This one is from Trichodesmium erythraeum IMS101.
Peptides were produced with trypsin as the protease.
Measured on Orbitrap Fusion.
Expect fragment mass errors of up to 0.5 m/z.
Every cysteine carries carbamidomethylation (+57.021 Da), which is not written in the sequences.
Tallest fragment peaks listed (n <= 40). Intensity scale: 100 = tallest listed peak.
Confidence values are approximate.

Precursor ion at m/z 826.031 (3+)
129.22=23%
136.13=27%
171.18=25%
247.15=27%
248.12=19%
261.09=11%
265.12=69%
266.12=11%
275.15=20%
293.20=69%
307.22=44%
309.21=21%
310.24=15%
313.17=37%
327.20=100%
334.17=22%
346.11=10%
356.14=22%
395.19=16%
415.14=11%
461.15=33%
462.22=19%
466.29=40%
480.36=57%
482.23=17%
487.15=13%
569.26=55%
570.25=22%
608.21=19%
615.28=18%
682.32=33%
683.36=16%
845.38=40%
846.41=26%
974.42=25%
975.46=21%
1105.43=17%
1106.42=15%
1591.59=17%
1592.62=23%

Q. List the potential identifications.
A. EYADFMKPEEMMEYLSSFTK
Certainty: 99%

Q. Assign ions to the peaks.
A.
  136.13 imm. Y
  248.12 y2
  265.12 a2
  275.15 b2-H2O
  293.20 b2
  346.11 b3-H2O
  395.19 y3
  461.15 b4-H2O
  482.23 y4
  569.26 y5
  570.25 y5 isotope
  608.21 b5-H2O
  682.32 y6
  845.38 y7
  846.41 y7 isotope
  974.42 y8
  1105.43 y9
  1106.42 y9 isotope
  1591.59 y13

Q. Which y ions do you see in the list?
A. y2, y3, y4, y5, y6, y7, y8, y9 and y13.